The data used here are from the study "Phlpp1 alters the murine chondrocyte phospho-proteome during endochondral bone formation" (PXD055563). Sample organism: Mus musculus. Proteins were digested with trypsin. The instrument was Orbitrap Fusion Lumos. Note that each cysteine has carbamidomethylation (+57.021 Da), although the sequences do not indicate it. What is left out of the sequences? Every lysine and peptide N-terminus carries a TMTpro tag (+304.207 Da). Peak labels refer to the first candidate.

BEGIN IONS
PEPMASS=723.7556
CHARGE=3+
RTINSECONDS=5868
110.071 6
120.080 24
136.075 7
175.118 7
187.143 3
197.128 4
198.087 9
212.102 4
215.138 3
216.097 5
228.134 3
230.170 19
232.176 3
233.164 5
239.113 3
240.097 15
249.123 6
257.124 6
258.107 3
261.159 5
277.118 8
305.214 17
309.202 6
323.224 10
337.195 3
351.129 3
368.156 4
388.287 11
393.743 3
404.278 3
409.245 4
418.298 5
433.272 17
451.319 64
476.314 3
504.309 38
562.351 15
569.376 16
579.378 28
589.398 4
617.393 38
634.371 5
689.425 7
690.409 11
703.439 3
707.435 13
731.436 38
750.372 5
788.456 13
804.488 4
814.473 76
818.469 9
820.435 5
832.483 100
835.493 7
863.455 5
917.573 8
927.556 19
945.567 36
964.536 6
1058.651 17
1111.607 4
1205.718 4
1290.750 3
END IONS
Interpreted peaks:
451.319 → y1 +K
579.378 → y2 +Q
707.435 → y3 +Q
835.493 → y4 +Q
964.536 → y5 +E
1111.607 → y6 +F
433.272 → b1 +Q
504.309 → b2 +A
617.393 → b3 +L
731.436 → b4 +N
832.483 → b5 +T
945.567 → b6 +L
1058.651 → b7 +L
1205.718 → b8 +F
562.351 → y2-NH3
689.425 → y3-H2O
690.409 → y3-NH3
818.469 → y4-NH3
814.473 → b5-H2O
927.556 → b6-H2O
476.314 → a2
589.398 → a3
703.439 → a4
804.488 → a5
917.573 → a6
187.143 → internal TL-CO
197.128 → internal TL-H2O
198.087 → internal NT-H2O
215.138 → internal TL
216.097 → internal NT
228.134 → internal LN
233.164 → internal LF-CO
240.097 → internal EQ-H2O
249.123 → internal FE-CO
257.124 → internal QQ
258.107 → internal EQ
261.159 → internal LF
277.118 → internal FE
120.080 → imm F
305.214 → tag ion
Leading candidate: QALNTLLFEQQQK, 99%
Modified residues: only the fixed ones | Calculated monoisotopic mass: 2168.2450 Da | Share of listed intensity explained: 82% | Bonds covered: 12 of 12 | Protein match: Solute carrier family 38 member 10 (Slc38a10, Q5I012) | Position in protein: 294-306 | Protein's organism: Mus musculus | Precursor neutral mass: 2168.245 Da